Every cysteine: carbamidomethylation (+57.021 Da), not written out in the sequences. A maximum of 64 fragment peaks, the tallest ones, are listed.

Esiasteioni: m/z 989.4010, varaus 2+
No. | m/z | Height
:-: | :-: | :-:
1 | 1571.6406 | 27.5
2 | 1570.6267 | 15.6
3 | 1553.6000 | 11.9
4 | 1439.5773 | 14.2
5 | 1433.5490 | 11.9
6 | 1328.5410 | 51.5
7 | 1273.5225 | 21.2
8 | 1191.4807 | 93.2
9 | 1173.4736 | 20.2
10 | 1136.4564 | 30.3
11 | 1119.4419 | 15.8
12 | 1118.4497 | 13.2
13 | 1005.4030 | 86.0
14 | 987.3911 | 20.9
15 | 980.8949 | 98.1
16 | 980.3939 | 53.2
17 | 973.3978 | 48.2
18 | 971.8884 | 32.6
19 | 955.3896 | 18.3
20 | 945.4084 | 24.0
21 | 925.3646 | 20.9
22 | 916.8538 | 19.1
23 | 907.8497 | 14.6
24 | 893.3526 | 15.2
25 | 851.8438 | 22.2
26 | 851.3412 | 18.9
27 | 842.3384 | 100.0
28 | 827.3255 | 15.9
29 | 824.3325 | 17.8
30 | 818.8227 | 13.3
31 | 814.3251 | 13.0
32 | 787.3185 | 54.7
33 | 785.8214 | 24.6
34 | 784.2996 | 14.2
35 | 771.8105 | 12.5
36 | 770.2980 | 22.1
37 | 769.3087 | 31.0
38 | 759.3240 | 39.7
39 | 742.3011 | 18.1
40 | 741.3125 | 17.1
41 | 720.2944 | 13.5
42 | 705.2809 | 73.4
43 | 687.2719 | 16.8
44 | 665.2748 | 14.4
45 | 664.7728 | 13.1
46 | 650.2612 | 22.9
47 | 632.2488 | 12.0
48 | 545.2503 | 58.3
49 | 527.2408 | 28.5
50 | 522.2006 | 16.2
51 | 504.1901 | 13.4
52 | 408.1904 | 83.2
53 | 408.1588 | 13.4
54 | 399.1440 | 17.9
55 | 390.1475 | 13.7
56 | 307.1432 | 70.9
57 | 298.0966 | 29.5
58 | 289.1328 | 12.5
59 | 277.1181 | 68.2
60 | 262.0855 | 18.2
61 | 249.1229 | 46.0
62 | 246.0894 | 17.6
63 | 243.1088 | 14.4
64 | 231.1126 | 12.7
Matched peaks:
307.1432 y2 +CK
408.1904 y3 +T
545.2503 y4 +H
705.2809 y5 +C
842.3384 y6 +H
1005.4030 y7 +Y
1191.4807 y8 +W
1328.5410 y9 +H
664.7728 y9^2+
851.3412 y12^2+ +MNQ
277.1181 b2 +EF
408.1588 b3 +M
522.2006 b4 +N
650.2612 b5 +Q
787.3185 b6 +H
973.3978 b7 +W
1136.4564 b8 +Y
1273.5225 b9 +H
1433.5490 b10 +C
289.1328 y2-H2O
527.2408 y4-H2O
687.2719 y5-H2O
824.3325 y6-H2O
987.3911 y7-H2O
1173.4736 y8-H2O
1439.5773 y10-NH3
720.2944 y10-NH3^2+
390.1475 b3-H2O
504.1901 b4-H2O
632.2488 b5-H2O
769.3087 b6-H2O
770.2980 b6-NH3
955.3896 b7-H2O
1118.4497 b8-H2O
1119.4419 b8-NH3
827.3255 b12-H2O^2+
249.1229 a2
759.3240 a6
945.4084 a7
980.3939 prec-H2O^2+
980.8949 prec-NH3^2+
243.1088 int NQ
246.0894 int MN
262.0855 int TC
298.0966 int HC
399.1440 int CHT
665.2748 y9^2+ isotope
851.8438 y12^2+ isotope
Peptide matches:
1) EFMNQHWYHCHTCK [0.99]
Modifications: only the fixed ones; Precursor mass error: +0.3 ppm; Explained intensity: 85%; Bond coverage: 11 of 13; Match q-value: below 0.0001; Protein match: Protein purity of essence (LOC113494523, A0A7E5VK81); Location: 1750-1763; Taxon: Trichoplusia ni

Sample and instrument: In terms of species, the sample is from Trichoplusia ni. Recorded for this sample: strain: High Five cells; material: purified recombinant human UBR4/KCMF1/CALM1 complex with copurified insect proteins; extract: HisTrap affinity and size-exclusion purification. Proteins were proteolysed with trypsin. The peptide ions were fragmented by HCD; the mass spectrometer was Orbitrap Exploris 480.